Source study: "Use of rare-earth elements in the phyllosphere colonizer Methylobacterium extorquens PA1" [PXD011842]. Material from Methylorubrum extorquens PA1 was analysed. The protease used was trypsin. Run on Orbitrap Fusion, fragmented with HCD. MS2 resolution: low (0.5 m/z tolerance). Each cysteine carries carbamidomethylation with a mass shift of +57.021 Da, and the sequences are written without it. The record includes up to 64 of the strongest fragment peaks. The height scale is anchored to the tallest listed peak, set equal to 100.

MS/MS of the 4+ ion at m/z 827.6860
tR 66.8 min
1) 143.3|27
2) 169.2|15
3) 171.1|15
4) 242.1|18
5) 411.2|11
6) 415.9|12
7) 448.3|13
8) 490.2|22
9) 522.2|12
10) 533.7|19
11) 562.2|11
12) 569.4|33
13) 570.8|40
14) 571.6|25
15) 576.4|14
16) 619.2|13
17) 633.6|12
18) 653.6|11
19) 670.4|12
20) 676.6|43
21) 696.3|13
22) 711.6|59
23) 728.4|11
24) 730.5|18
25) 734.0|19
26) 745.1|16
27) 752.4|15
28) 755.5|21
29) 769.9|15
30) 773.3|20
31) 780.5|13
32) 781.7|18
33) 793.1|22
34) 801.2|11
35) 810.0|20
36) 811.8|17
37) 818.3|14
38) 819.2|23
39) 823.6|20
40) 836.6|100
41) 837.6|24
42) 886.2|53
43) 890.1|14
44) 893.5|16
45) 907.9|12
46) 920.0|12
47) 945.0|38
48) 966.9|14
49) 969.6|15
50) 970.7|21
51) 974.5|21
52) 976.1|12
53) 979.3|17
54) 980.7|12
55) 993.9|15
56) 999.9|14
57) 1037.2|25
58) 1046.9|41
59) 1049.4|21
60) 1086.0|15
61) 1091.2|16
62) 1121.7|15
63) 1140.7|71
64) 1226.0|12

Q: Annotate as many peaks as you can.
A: y7 at 730.5, y10++ +GQK at 522.2, y11 +P at 1140.7, y11++ at 570.8, y14++ +PAL at 711.6, y15++ +Y at 793.1, y16++ +S at 836.6, y17++ +V at 886.2, y18++ +W at 979.3, y20++ +VD at 1086.0, y21++ +A at 1121.7, y22+++ +P at 780.5, y26+++ at 945.0, y29+++ +AAY at 1046.9, b2 +AV at 171.1, b3 +A at 242.1, b9 at 969.6, b11++ +PA at 569.4, b13++ +VD at 676.6, b15++ +WV at 819.2, b23++ at 1226.0, b15-H2O++ at 810.0, a2 at 143.3, a5 at 448.3

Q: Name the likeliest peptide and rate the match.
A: AVAAYLKDHPAVDWVSYPALPGQKGEALANR, probability 99%

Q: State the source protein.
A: Aminotransferase class I/II-fold pyridoxal phosphate-dependent enzyme (KEC54_17430, A0AAX3W9V1), residues 307 to 337; the same sequence is also encoded elsewhere (other genes: 2).